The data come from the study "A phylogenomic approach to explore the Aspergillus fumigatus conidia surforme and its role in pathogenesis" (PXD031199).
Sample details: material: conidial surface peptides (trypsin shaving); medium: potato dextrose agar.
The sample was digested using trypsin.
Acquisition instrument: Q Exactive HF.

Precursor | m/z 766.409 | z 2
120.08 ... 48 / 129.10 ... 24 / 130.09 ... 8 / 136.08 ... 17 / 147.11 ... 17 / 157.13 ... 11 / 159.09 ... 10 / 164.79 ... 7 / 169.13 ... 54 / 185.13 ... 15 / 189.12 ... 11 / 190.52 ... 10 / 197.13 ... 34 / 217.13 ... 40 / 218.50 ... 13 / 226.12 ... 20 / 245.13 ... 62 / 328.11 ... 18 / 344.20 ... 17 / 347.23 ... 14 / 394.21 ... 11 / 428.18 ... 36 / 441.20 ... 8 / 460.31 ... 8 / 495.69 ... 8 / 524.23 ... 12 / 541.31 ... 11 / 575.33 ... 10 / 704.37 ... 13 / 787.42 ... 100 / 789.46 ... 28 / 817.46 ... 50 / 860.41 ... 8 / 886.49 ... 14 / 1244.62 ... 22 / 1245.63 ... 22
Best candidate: ALAERYLPQSDVVA - 90%
Formula: C68H110N18O22 | Theoretical neutral mass: 1530.8042 Da | Bond coverage: 6 of 13 | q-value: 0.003 | Precursor neutral mass: 1530.803 Da | Order not fixed by the main ion series: A1-L2, A3-R5, P8-D11, V13-A14
Peak identities: y2 at 189.12 | b2 at 185.13 | b5 at 541.31 | b6 at 704.37 | b7 at 817.46 | b11 at 1244.62 | a2 at 157.13 | a7 at 789.46 | imm Y at 136.08 | b11 isotope at 1245.63